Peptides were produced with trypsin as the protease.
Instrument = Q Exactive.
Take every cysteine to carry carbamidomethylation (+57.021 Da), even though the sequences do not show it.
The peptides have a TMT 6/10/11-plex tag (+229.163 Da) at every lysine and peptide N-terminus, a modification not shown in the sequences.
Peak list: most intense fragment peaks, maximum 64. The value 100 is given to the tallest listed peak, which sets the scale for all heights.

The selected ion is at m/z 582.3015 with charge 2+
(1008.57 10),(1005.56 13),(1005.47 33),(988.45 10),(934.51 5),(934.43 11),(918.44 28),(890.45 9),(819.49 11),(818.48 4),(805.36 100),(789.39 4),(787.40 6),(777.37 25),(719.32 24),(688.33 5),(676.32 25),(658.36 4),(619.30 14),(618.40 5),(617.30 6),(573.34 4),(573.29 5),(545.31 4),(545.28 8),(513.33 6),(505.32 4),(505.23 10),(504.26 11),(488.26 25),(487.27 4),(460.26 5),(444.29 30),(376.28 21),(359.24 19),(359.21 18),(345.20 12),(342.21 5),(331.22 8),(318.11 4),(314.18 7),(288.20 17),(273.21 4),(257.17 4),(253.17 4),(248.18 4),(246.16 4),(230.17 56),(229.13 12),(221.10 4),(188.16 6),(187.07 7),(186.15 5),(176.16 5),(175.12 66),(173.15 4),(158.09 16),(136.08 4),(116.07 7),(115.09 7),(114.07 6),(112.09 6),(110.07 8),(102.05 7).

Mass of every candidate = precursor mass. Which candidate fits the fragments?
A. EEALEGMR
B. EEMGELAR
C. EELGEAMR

Option B.

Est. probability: 99%
Identified fragments:
m/z 102.05: E immonium
m/z 112.09: R-17 immonium
m/z 158.09: y1-17
m/z 175.12: y1
m/z 187.07: int. GE
m/z 229.13: y2-17
m/z 230.17: whole tag
m/z 246.16: y2
m/z 318.11: int. EMG
m/z 331.22: a1
m/z 342.21: y3-17
m/z 359.21: b1
m/z 359.24: y3
m/z 460.26: a2
m/z 488.26: b2
m/z 545.31: y5
m/z 573.29: p-18^2+
m/z 619.30: b3
m/z 676.32: b4
m/z 777.37: a5
m/z 805.36: b5
m/z 890.45: a6
m/z 918.44: b6